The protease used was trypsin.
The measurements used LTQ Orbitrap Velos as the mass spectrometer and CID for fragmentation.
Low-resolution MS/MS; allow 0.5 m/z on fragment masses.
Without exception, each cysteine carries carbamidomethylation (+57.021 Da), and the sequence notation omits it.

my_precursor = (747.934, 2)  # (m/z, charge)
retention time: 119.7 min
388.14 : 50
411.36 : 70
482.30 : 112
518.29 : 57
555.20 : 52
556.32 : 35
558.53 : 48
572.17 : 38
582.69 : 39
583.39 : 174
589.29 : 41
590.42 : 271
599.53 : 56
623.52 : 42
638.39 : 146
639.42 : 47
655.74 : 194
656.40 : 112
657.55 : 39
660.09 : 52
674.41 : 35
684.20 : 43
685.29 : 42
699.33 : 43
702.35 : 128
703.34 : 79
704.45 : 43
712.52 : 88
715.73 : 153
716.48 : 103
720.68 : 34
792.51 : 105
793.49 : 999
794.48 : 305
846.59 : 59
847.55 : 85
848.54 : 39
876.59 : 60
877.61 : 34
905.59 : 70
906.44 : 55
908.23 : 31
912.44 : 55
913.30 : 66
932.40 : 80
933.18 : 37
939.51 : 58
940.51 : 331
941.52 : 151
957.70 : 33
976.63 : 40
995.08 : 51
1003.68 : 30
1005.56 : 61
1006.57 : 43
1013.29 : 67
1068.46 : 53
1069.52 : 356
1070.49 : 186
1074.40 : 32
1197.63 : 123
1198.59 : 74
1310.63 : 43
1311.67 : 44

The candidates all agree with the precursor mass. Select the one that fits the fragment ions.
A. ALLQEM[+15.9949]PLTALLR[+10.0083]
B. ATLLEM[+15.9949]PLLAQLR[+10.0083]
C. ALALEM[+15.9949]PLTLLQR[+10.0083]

A
Matched ions (b and y): 15 for A, 4 for B and 4 for C.

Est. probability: 0.99
Fragment matches: {"y3": 411.36, "y4": 482.30, "b5": 555.20, "y5": 583.39, "y10-H2O 2+": 590.42, "y11 2+": 655.74, "b6": 702.35, "y12 2+": 712.52, "y7": 793.49, "y7 isotope": 794.48, "b8": 912.44, "y8": 940.51, "y8 isotope": 941.52, "y9": 1069.52, "y9 isotope": 1070.49, "y10 or b11": 1197.63}